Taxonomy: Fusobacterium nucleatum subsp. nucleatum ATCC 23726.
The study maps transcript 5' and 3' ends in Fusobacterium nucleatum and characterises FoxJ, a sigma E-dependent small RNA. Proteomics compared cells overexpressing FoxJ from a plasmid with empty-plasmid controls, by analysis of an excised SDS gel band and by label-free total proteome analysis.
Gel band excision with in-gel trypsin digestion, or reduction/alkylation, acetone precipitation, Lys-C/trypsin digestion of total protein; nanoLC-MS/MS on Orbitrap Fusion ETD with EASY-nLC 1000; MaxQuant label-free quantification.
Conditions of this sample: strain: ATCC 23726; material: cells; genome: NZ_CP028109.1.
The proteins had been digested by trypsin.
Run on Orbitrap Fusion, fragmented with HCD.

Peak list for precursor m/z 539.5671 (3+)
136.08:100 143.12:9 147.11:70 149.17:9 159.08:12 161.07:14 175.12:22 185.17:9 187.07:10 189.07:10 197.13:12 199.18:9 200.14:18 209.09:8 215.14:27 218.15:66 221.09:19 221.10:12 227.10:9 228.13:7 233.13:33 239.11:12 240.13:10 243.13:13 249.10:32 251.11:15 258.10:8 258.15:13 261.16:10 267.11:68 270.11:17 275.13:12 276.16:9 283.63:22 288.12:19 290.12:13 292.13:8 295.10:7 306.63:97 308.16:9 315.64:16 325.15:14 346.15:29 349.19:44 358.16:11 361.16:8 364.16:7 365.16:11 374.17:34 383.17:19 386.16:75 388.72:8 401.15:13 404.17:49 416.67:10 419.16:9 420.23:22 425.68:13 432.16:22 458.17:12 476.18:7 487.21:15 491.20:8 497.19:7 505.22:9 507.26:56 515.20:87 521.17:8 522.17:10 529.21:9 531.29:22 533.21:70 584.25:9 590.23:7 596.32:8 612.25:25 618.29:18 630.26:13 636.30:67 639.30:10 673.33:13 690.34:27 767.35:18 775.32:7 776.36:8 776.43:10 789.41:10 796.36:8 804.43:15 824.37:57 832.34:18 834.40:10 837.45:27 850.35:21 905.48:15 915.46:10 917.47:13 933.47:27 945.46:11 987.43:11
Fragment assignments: 136.08: Imm-Y, 147.11: y_1, 159.08: int SA, 161.07: int GM-CO, 189.07: int GM, 200.14: y_2-H2O, 209.09: int EP-H2O, 218.15: y_2, 221.09: int YG, 227.10: int EP, 239.11: a_2, 249.10: b_2-H2O, 258.10: b_4-H2O 2+, 267.11: b_2, 270.11: int ESA-H2O, 275.13: int HH, 288.12: int ESA, 290.12: int SAM, 306.63: b_5-H2O 2+, 315.64: b_5 2+, 346.15: int HEP-H2O, 349.19: y_3, 361.16: int SAMA, 364.16: int HEP, 386.16: b_3-H2O, 404.17: b_3, 416.67: b_7-H2O 2+, 419.16: int MESA, 420.23: y_4, 425.68: b_7 2+, 491.20: b_8 2+, 505.22: a_4, 507.26: y_5, 515.20: b_4-H2O, 533.21: b_4, 590.23: b_10-H2O 2+, 612.25: b_5-H2O, 618.29: y_6-H2O, 630.26: b_5, 636.30: y_6, 767.35: y_7, 775.32: b_6-H2O, 824.37: y_8, 832.34: b_7-H2O, 850.35: b_7, 987.43: y_9
Likeliest peptide: EHHEPYGMESAMAK (confident)
PTMs: none
Chemical formula: C68H101N19O23S2
Monoisotopic mass: 1615.6759 Da
Precursor error: +2.2 ppm
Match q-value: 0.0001
From protein: Rubredoxin (bcd, D5RDA0)